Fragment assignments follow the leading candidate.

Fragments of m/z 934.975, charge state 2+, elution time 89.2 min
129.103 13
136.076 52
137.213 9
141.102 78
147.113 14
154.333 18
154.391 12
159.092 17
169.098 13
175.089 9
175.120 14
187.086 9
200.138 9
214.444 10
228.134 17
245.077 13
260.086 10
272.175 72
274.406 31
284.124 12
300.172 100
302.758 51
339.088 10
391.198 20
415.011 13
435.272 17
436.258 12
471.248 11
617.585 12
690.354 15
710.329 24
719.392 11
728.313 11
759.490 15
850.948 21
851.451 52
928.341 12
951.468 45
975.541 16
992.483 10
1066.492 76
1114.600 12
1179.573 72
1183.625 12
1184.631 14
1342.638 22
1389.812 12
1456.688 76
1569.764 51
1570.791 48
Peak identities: 175.120 -> y1, 435.272 -> y3, 710.329 -> y5, 951.468 -> y7, 1066.492 -> y8, 1179.573 -> y9, 1342.638 -> y10, 1456.688 -> y11, 1569.764 -> y12, 300.172 -> b2, 690.354 -> b5, 272.175 -> a2, 200.138 -> LN-CO internal, 228.134 -> LN internal, 391.198 -> LNY internal, 136.076 -> imm(Y), 159.092 -> imm(W)
Proposed peptide: IWLNYLDQIC[Carbamidomethyl]DLFR
Confidence: 0.99
PTMs: carbamidomethylation on C10 | Molecular formula: C87H129N21O23S | Calculated mass: 1867.9291 Da | Neutral mass: 1867.935 Da | Residues whose order the peaks leave open: I1-W2, Q8-I9, C10-D11, L12-F13

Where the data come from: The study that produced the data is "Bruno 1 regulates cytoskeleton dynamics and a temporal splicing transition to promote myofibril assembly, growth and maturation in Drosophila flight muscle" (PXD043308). The sample was taken from Drosophila melanogaster. Experimental condition: material: flight muscle. The enzyme used for digestion was trypsin. How were the spectra acquired? On Q Exactive HF, using HCD.